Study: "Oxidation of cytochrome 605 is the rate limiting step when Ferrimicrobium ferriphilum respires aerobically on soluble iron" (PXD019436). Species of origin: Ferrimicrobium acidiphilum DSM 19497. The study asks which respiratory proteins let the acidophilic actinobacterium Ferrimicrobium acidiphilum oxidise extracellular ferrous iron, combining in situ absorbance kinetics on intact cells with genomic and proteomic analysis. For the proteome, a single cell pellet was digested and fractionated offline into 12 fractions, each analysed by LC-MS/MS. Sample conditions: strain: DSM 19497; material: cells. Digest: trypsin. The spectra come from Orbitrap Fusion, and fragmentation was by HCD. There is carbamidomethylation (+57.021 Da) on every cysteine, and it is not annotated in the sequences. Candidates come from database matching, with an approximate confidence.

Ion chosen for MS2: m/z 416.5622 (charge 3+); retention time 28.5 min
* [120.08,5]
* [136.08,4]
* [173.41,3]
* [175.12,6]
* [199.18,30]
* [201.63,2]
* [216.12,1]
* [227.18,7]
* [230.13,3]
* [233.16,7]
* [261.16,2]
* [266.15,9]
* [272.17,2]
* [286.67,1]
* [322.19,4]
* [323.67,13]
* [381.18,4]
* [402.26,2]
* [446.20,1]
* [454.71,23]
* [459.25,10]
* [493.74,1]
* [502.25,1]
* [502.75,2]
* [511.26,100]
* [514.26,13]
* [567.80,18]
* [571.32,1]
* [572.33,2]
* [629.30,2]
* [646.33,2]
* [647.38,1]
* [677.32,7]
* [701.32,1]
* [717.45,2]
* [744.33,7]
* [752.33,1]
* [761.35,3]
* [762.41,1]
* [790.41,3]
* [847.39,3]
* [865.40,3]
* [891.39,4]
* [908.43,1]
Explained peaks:
ion	m/z
y1	175.12
y3	402.26
y3++	201.63
y4++	266.15
y5	646.33
y5++	323.67
y6	761.35
y6++	381.18
y7	908.43
y7++	454.71
y8++	511.26
y9++	567.80
b2	227.18
y5-NH3	629.30
y6-NH3	744.33
y7-NH3	891.39
y7-NH3++	446.20
y8-H2O++	502.25
y8-NH3++	502.75
a2	199.18
internal LF-CO	233.16
internal LF	261.16
Imm-F	120.08
Top candidate: LILFDDEARR
Confidence: very high
Modifications: none | Calculated mass: 1246.6670 Da | Precursor mass error: -1.8 ppm | Share of listed intensity explained: 78% | Bonds covered: 8 of 9 | Order not shown by the fragments: A8-R9